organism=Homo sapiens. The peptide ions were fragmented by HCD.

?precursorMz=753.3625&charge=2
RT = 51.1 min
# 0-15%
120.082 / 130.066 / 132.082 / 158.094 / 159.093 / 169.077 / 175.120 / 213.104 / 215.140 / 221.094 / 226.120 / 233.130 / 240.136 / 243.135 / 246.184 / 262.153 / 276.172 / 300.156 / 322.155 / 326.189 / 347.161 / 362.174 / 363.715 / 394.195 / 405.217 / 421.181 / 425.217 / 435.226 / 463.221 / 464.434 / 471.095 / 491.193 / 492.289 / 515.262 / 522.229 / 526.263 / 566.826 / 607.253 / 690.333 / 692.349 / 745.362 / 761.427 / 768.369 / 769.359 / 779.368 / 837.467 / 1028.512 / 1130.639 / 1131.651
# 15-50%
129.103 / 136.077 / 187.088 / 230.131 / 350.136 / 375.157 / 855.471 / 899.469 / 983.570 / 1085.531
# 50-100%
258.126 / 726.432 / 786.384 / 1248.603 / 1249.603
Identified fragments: y(1) 175.12; y(2) 262.15; y(3) 425.22; y(4) 526.26; y(6) 786.38; y(7) 899.47; y(8) 1028.51; y(9) 1085.53; y(10) 1248.60; b(2) 258.13; b(5) 607.25; y(1)-NH3 158.09; y(6)-H2O 768.37; y(6)-NH3 769.36; a(2) 230.13; int. EL-CO 215.14; int. YG 221.09; int. EL 243.14; int. GEL 300.16; int. YGE 350.14; int. PYT 362.17; int. YGEL 463.22; immonium Y 136.08; immonium W 159.09; y(10) M+1 1249.60
Sequence: AWYGELPYTYSR, 0.99
PTMs: none; Elemental formula: C72H96N16O20; Cleavages seen: 9 of 11; Protein: Alpha-ketoglutarate-dependent dioxygenase alkB homolog 3 (ALKBH3, Q96Q83); Protein positions: 134-145; Species: Homo sapiens; Precursor neutral mass: 1504.710 Da